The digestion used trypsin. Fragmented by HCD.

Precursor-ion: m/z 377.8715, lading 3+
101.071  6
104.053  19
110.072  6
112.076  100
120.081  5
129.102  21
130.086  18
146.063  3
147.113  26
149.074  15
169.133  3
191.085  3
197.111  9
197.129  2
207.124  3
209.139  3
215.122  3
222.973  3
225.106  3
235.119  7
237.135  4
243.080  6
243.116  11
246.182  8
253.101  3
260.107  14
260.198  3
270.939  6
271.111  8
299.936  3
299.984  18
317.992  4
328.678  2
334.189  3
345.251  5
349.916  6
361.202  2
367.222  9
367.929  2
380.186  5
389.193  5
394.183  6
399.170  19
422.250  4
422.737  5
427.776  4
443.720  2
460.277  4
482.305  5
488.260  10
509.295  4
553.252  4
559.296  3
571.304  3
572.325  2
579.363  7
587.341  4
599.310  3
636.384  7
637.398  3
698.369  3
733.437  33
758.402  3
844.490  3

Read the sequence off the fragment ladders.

The precursor has m/z 377.8715 and charge 3+, which gives a neutral mass of 1130.593 Da.

y series from the C-terminal end, starting value H2O + H+ (19.018):
y1 147.113: +128.095 = K
y2 246.182: +99.069 = V
y3 345.251: +99.069 = V
y4 482.305: +137.054 = H
y5 579.363: +97.058 = P
y6 636.384: +57.021 = G
y7 733.437: +97.053 = P
Last y -> MH+ (whole peptide): 398.16 = a stretch of undetermined residues

For the b series, read from the N-terminus and start from a proton (1.007):
b? 271.111: +270.104 = a stretch of undetermined residues
b? 399.170: +128.059 = Q

What the steps support is [270.104 Da]QPGPHVVK; they leave the rest open.

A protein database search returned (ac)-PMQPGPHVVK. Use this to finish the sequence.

(ac)-PM accounts for the 270.104 gap (calc. 270.104).
The whole peptide comes to 1130.591 Da, against 1130.593 measured.

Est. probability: 0.99
Peak labels:
147.113: y1
246.182: y2
345.251: y3
482.305: y4
579.363: y5
636.384: y6
733.437: y7
367.222: y7^2
271.111: b2
399.170: b3
394.183: b7^2
443.720: b8^2
129.102: y1-H2O
130.086: y1-NH3
422.737: y8-NH3^2
488.260: y9-NH3^2
253.101: b2-H2O
112.076: a1
243.116: a2
207.124: int(PH-CO)
209.139: int(HV-CO)
235.119: int(PH)
237.135: int(HV)
260.107: int(MQ)
334.189: int(PHV)
389.193: int(PGPH)
101.071: imm. Q
104.053: imm. M
110.072: imm. H